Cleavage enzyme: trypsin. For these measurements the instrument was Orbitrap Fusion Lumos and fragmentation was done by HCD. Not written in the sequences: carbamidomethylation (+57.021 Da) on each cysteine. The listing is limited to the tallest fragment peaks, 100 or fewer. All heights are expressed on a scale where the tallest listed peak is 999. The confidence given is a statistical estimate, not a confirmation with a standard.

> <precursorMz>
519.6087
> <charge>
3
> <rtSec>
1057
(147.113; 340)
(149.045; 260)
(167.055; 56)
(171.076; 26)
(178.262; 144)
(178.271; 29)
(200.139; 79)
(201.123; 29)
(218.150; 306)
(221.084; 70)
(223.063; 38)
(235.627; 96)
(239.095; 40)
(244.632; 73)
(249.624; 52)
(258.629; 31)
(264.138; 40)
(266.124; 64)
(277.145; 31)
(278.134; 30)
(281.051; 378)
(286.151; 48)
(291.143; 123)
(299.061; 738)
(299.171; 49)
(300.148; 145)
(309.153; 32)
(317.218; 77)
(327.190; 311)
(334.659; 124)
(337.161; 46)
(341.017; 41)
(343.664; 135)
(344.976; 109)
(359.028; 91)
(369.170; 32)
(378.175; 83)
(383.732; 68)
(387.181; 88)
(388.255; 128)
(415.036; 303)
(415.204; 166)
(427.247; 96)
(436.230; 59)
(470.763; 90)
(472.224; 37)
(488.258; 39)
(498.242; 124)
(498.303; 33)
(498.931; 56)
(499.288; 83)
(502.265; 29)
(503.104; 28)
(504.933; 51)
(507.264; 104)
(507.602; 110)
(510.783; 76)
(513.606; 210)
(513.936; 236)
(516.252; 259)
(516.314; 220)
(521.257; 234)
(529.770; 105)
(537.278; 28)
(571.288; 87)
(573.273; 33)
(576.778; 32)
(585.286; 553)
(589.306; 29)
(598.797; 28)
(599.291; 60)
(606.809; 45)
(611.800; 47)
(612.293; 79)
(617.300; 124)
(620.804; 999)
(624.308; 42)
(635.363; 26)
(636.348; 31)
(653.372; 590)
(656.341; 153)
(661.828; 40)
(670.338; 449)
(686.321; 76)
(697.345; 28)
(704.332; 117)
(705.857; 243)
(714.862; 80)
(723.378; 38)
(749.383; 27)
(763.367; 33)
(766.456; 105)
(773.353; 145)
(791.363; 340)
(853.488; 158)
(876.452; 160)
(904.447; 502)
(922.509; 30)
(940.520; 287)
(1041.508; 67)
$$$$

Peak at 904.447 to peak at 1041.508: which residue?
Difference 137.061, in line with histidine (H) (residue mass 137.059).

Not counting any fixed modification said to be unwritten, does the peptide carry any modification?
No reportable modification.

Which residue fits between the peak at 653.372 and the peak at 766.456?
A difference of 113.084 is observed; it matches leucine or isoleucine (L/I), residue mass 113.084.

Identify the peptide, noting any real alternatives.
RGSNTTSSLHQAVAK
Est. probability: 99%

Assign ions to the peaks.
147.113 y(1), 200.139 y(2)-H2O, 201.123 y(2)-NH3, 218.150 y(2), 249.624 b(5)-H2O++, 258.629 b(5)++, 266.124 HQ internal, 299.171 QAV internal, 300.148 b(6)-H2O++, 309.153 b(6)++, 317.218 y(3), 327.190 y(6)++, 337.161 HQA internal, 343.664 b(7)-H2O++, 383.732 y(7)++, 387.181 b(8)-H2O++, 388.255 y(4), 415.204 b(4), 427.247 y(8)++, 436.230 HQAV internal, 470.763 y(9)++, 488.258 a(5), 498.242 b(5)-H2O, 499.288 y(5)-NH3, 513.606 prec-H2O+++, 513.936 prec-NH3+++, 516.252 b(5), 516.314 y(5), 521.257 b(10)++, 576.778 b(11)-NH3++, 585.286 b(11)++, 589.306 a(6), 599.291 b(6)-H2O, 611.800 b(12)-H2O++, 612.293 b(12)-NH3++, 617.300 b(6), 620.804 b(12)++, 636.348 y(6)-NH3, 653.372 y(6), 661.828 b(13)-NH3++, 670.338 b(13)++, 686.321 b(7)-H2O, 697.345 b(14)-NH3++, 704.332 b(7), 705.857 b(14)++, 763.367 a(8), 766.456 y(7), 773.353 b(8)-H2O, 791.363 b(8), 853.488 y(8), 876.452 a(9), 904.447 b(9), 922.509 y(9)-H2O, 940.520 y(9), 1041.508 b(10)

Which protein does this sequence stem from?
Cytochrome b-c1 complex subunit 2, mitochondrial (UQCRC2, A0A096NHA5, Papio anubis), residues 301 to 315.

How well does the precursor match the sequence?
Error in ppm: -1.5 (calculated m/z 519.6095).

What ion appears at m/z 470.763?
For m/z 470.763, the assignment is y(9)++: the last 9 residues (SSLHQAVAK), charge 2+.